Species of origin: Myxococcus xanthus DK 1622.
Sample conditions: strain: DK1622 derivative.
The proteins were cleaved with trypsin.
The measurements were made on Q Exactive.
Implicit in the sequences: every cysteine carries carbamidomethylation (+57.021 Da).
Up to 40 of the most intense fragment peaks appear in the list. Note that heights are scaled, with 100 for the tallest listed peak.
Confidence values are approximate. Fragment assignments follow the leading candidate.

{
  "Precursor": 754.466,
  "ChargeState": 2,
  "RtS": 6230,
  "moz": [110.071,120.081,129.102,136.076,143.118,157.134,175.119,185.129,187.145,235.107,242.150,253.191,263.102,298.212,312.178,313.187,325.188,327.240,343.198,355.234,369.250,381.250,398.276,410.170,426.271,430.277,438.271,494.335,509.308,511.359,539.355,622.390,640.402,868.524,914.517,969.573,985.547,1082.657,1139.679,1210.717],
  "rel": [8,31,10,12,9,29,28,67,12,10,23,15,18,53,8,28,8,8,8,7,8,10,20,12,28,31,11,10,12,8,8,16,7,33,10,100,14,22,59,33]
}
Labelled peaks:
ion	m/z
y1+	175.119
y4+	430.277
y8+	868.524
y9+	969.573
y10+	1082.657
y11+	1139.679
y12+	1210.717
b2+	185.129
b3+	298.212
b4+	369.250
b5+	426.271
b6+	539.355
b7+	640.402
b7-H2O+	622.390
a2+	157.134
a5+	398.276
a6+	511.359
int. LAG	242.150
int. AGIT	343.198
int. LLAG	355.234
Suggested sequence: ALLAGITIPLDAAIR
Confidence in the match: 0.99
Runners-up: none
Mods: none
Monoisotopic mass: 1506.9134 Da
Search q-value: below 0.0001
Source protein: ABC transporter, permease protein (MXAN_5698, Q1D0I7)